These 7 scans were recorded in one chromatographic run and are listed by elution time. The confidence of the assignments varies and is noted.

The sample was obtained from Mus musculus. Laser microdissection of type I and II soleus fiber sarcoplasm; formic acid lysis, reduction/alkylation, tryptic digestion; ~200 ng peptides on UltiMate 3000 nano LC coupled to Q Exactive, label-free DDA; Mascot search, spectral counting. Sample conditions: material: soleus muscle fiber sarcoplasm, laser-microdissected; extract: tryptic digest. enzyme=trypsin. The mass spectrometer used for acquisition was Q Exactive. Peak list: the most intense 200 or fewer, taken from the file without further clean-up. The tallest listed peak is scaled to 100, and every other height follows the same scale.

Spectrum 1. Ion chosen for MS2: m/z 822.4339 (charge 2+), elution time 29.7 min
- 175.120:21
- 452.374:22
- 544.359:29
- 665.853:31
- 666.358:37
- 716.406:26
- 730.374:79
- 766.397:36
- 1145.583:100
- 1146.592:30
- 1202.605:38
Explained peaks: 175.120 is y1, 544.359 is y4, 665.853 is y10^2, 666.358 is y10^2+i, 716.406 is y5, 730.374 is y11^2, 1202.605 is y9
Proposed peptide: IAEKDEEID(+57.02)QLKR [weak, 55%]

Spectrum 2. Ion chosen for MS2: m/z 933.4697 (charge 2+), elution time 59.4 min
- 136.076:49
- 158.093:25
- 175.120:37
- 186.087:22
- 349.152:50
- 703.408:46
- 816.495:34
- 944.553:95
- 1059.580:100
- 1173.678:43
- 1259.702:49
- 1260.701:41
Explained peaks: 136.076 is imm Y, 158.093 is a2, 175.120 is y1, 186.087 is b2, 349.152 is b3, 703.408 is y5, 816.495 is y6, 944.553 is y7, 1059.580 is y8, 1259.702 is y10, 1260.701 is y10+i
Proposed peptide: NAYEESLDQLETLK(+57.02)R [weak, 40%]; alternatively NAYEESLDQLE(+57.02)TLKR [very weak, 35%]
The site of the modification is ambiguous.

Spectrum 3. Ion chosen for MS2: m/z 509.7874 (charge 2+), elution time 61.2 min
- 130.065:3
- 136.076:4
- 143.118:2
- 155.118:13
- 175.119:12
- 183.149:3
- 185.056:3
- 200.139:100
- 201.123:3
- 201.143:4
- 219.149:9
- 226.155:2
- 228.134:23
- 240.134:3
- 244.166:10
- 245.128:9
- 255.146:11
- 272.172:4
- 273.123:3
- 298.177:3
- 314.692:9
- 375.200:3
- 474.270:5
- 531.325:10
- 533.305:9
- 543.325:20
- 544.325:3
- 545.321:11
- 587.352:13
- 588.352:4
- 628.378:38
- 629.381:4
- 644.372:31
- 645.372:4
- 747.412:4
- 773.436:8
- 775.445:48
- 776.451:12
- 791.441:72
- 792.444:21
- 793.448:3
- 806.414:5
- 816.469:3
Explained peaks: 175.119 is y1, 200.139 is a2, 201.143 is a2+i, 228.134 is b2, 255.146 is y2-NH3, 272.172 is y2, 375.200 is b3, 543.325 is y5, 544.325 is y5+i, 644.372 is y6, 645.372 is y6+i, 773.436 is y7-H2O, 791.441 is y7, 792.444 is y7+i, 793.448 is y7+2i
Proposed peptide: (+57.02)-GLFTGLTPR [moderate, 65%]

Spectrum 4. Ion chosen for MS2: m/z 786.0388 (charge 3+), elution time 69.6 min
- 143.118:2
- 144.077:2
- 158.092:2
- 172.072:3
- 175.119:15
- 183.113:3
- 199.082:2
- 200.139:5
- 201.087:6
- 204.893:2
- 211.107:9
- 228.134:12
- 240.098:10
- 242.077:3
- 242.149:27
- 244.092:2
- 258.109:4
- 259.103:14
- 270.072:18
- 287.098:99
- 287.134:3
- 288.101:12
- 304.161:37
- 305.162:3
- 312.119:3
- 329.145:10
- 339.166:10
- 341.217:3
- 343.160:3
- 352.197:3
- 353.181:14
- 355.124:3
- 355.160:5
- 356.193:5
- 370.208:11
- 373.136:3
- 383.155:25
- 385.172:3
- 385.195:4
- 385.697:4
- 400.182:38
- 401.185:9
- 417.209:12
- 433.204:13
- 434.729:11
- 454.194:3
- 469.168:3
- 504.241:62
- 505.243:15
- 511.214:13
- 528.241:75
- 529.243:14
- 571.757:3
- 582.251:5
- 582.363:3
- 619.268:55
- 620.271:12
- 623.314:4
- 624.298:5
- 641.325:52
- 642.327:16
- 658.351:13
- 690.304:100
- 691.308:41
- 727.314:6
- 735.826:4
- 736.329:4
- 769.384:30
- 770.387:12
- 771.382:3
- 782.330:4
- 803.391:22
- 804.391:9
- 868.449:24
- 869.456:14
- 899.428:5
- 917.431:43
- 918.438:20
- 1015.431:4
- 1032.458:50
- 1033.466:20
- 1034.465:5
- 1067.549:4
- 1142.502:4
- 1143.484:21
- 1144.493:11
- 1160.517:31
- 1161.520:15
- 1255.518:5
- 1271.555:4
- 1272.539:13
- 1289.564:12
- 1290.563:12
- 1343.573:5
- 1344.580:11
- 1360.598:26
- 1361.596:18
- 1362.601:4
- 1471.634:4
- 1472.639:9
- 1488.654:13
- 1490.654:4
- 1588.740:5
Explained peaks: 144.077 is a1, 158.092 is y1-NH3, 172.072 is b1, 175.119 is y1, 200.139 is QV-CO internal, 201.087 is AE internal, 228.134 is QV internal, 240.098 is EQ-H2O internal, 242.149 is LQ internal, 244.092 is QD internal, 258.109 is EQ internal, 259.103 is a2, 270.072 is b2-NH3, 287.098 is b2, 287.134 is y2-NH3, 288.101 is b2+i, 304.161 is y2, 305.162 is y2+i, 329.145 is QAE internal, 341.217 is LQV internal, 343.160 is DNL internal, 355.124 is EQD-H2O internal, 356.193 is QVQ internal, 370.208 is QLQ internal, 373.136 is EQD internal, 383.155 is b3-NH3, 400.182 is b3, 401.185 is b3+i, 433.204 is y3, 504.241 is y4, 505.243 is y4+i, 511.214 is b4-NH3, 528.241 is b4, 529.243 is b4+i, 571.757 is y10-H2O^2, 619.268 is y5, 620.271 is y5+i, 623.314 is b5-H2O, 624.298 is b5-NH3, 641.325 is b5, 642.327 is b5+i, 690.304 is y6, 691.308 is y6+i, 735.826 is y13-H2O^2, 736.329 is y13-H2O^2+i, 769.384 is b6, 770.387 is b6+i, 803.391 is y7, 804.391 is y7+i, 868.449 is b7, 869.456 is b7+i, 899.428 is y8-H2O, 917.431 is y8, 918.438 is y8+i, 1015.431 is y9-NH3, 1032.458 is y9, 1033.466 is y9+i, 1034.465 is y9+2i, 1067.549 is b9, 1142.502 is y10-H2O, 1143.484 is y10-NH3, 1144.493 is y10-NH3+i, 1160.517 is y10, 1161.520 is y10+i, 1271.555 is y11-H2O, 1272.539 is y11-NH3, 1289.564 is y11, 1290.563 is y11+i, 1343.573 is y12-NH3, 1360.598 is y12, 1361.596 is y12+i, 1362.601 is y12+2i, 1471.634 is y13-NH3, 1488.654 is y13
Proposed peptide: (+57.02)-NDLQLQVQAEQDNLADAEER [strong, 85%]
Elemental formula: C95H154N30O40
Bonds covered: 19 of 19
Protein's organism: Mus musculus
Order taken from the database: none

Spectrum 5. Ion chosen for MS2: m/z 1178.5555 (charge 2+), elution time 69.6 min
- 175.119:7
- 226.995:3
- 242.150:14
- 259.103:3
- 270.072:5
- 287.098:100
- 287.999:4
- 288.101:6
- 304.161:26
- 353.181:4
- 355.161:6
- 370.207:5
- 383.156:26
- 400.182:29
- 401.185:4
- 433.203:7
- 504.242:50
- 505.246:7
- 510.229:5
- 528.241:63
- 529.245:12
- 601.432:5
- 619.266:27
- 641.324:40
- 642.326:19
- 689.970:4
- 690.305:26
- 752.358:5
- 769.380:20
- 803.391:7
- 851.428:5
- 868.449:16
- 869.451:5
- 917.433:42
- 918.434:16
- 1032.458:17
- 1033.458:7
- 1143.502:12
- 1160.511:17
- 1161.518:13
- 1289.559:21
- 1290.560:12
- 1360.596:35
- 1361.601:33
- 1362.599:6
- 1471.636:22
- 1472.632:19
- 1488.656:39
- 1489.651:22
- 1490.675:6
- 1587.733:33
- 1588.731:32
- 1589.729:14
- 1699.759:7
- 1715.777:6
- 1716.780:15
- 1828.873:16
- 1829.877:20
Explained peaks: 175.119 is y1, 242.150 is LQ internal, 259.103 is a2, 270.072 is b2-NH3, 287.098 is b2, 288.101 is b2+i, 304.161 is y2, 370.207 is QLQ internal, 383.156 is b3-NH3, 400.182 is b3, 401.185 is b3+i, 433.203 is y3, 504.242 is y4, 505.246 is y4+i, 510.229 is b4-H2O, 528.241 is b4, 529.245 is b4+i, 619.266 is y5, 641.324 is b5, 642.326 is b5+i, 690.305 is y6, 752.358 is b6-NH3, 769.380 is b6, 803.391 is y7, 851.428 is b7-NH3, 868.449 is b7, 869.451 is b7+i, 917.433 is y8, 918.434 is y8+i, 1032.458 is y9, 1033.458 is y9+i, 1160.511 is y10, 1161.518 is y10+i, 1289.559 is y11, 1290.560 is y11+i, 1360.596 is y12, 1361.601 is y12+i, 1362.599 is y12+2i, 1471.636 is y13-NH3, 1472.632 is y13-NH3+i, 1488.656 is y13, 1489.651 is y13+i, 1587.733 is y14, 1588.731 is y14+i, 1589.729 is y14+2i, 1715.777 is y15, 1828.873 is y16, 1829.877 is y16+i
Proposed peptide: (+57.02)-NDLQLQVQAEQDNLADAEER [weak, 50%]; alternatively ND(+57.02)LQLQVQAEQDNLADAEER [very weak, 15%]
The site of the modification is ambiguous.

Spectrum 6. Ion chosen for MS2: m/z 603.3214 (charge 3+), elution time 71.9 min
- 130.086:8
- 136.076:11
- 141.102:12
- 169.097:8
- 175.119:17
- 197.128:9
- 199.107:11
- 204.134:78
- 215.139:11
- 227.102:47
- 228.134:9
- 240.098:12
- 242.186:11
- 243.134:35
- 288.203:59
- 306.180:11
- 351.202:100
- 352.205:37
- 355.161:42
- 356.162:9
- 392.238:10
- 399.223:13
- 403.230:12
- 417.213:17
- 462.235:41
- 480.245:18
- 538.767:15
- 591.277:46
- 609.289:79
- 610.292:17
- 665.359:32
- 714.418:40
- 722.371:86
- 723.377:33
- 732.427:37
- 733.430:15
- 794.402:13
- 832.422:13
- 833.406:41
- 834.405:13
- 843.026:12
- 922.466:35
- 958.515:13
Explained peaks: none made
Proposed peptide: unknown

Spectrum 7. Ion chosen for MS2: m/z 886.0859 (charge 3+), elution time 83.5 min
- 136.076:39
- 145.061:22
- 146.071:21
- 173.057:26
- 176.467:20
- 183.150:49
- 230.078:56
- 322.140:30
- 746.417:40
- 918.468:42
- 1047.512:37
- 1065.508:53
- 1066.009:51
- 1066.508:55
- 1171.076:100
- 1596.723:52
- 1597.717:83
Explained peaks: 136.076 is imm Y, 145.061 is a2, 173.057 is b2, 230.078 is b3, 322.140 is TGY internal, 746.417 is y5, 918.468 is y7, 1047.512 is y8, 1065.508 is y17^2, 1066.009 is y17^2+i, 1066.508 is y17^2+2i, 1596.723 is y12, 1597.717 is y12+i
Proposed peptide: DGGSPITGYLVEYQEEGDK(+57.02)DWIK [very weak, 20%]; alternatively DGGSPITGYLVEYQEEGDKD(+57.02)WIK [very weak, 10%]; alternatively DGGSPITGYLVEYQEEGD(+57.02)KDWIK [very weak, 5%]
The site of the modification is ambiguous.